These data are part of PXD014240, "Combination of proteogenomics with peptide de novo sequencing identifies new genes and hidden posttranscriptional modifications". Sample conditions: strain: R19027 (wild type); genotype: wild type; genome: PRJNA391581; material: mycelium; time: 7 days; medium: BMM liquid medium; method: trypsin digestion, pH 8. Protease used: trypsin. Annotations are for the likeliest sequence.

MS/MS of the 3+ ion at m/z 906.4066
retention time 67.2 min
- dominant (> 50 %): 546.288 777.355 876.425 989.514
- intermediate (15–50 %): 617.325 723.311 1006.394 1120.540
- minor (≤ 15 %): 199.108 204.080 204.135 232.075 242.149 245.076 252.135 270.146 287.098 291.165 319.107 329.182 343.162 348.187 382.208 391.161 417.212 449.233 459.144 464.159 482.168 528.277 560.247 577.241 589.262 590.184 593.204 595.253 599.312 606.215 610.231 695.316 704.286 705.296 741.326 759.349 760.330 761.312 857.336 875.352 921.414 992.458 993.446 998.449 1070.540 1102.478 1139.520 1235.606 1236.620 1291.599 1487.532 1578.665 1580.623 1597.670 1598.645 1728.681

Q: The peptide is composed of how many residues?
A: 26 residues in total.

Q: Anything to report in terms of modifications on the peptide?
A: Yes, this peptide carries carbamidomethylation on C5 and carbamidomethylation on C19.

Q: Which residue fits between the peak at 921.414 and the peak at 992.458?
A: The spacing comes out at 71.044. That corresponds to alanine (A), residue mass 71.037.

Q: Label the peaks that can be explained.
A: 199.108 (int PT), 204.080 (int AC[+57.0215]-CO), 204.135 (y2), 232.075 (int AC[+57.0215]), 242.149 (b2), 252.135 (int PTA-H2O), 270.146 (int PTA), 287.098 (int DGN), 291.165 (y3), 319.107 (int SAC[+57.0215]), 329.182 (b3), 343.162 (int PTGS), 348.187 (y4), 382.208 (b4-H2O), 391.161 (int AFGD), 417.212 (int PTAF), 449.233 (y5), 482.168 (int SAC[+57.0215]Y), 528.277 (y6-H2O), 546.288 (y6), 560.247 (b5), 589.262 (int PTAFGD), 599.312 (y7-H2O), 617.325 (y7), 695.316 (y14-NH3++), 705.296 (b6-H2O), 723.311 (b6), 759.349 (y8-H2O), 760.330 (y8-NH3), 777.355 (y8), 876.425 (y9), 921.414 (b8), 989.514 (y10), 992.458 (b9), 1120.540 (y11), 1139.520 (b10), 1291.599 (y13), 1578.665 (y16), 1580.623 (b15-NH3), 1597.670 (b15), 1728.681 (b16)

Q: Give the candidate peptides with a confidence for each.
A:
* IQSAC[+57.0215]YPTAFGDDGNMLVC[+57.0215]APTGSGK 99%

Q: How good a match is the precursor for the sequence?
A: That is an error of +1.8 ppm, since the calculated m/z is 906.4050.

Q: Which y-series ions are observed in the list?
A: y2, y3, y4, y5, y6, y7, y8, y9, y10, y11, y13 and y16.